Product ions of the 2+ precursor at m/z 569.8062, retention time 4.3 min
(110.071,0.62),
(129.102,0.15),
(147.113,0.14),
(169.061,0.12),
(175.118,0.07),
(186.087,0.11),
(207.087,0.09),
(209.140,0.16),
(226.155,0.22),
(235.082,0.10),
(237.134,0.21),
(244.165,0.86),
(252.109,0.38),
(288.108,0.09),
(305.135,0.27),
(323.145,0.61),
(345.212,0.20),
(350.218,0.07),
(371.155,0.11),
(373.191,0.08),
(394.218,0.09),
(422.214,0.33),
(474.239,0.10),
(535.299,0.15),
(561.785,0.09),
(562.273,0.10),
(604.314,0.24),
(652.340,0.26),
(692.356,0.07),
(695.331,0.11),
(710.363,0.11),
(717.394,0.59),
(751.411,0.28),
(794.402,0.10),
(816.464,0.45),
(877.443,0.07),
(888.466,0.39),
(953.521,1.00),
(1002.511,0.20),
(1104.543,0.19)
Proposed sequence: GQHVIC(cam)VTPK (99%)
PTMs: carbamidomethylation on C6; Backbone bonds with an ion: 8 of 9; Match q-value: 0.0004; Order not shown by the fragments: G1-Q2
Peaks accounted for:
(110.071,0.62) (H immonium),
(129.102,0.15) (y1-H2O),
(147.113,0.14) (y1),
(169.061,0.12) (b2-NH3),
(175.118,0.07) (unassigned),
(186.087,0.11) (b2),
(207.087,0.09) (unassigned),
(209.140,0.16) (internal HV-CO),
(226.155,0.22) (y2-H2O),
(235.082,0.10) (unassigned),
(237.134,0.21) (internal HV),
(244.165,0.86) (y2),
(252.109,0.38) (unassigned),
(288.108,0.09) (unassigned),
(305.135,0.27) (b3-H2O),
(323.145,0.61) (b3),
(345.212,0.20) (y3),
(350.218,0.07) (internal HVI),
(371.155,0.11) (unassigned),
(373.191,0.08) (internal VIC(cam)),
(394.218,0.09) (a4),
(422.214,0.33) (b4),
(474.239,0.10) (internal IC(cam)VT),
(535.299,0.15) (b5),
(561.785,0.09) (unassigned),
(562.273,0.10) (unassigned),
(604.314,0.24) (y5),
(652.340,0.26) (unassigned),
(692.356,0.07) (unassigned),
(695.331,0.11) (b6),
(710.363,0.11) (unassigned),
(717.394,0.59) (y6),
(751.411,0.28) (unassigned),
(794.402,0.10) (b7),
(816.464,0.45) (y7),
(877.443,0.07) (b8-H2O),
(888.466,0.39) (unassigned),
(953.521,1.00) (y8),
(1002.511,0.20) (unassigned),
(1104.543,0.19) (unassigned)

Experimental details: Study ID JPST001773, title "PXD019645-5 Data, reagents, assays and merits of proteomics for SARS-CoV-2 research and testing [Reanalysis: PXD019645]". Proteolytic enzyme: trypsin. Recorded on Orbitrap Fusion Lumos.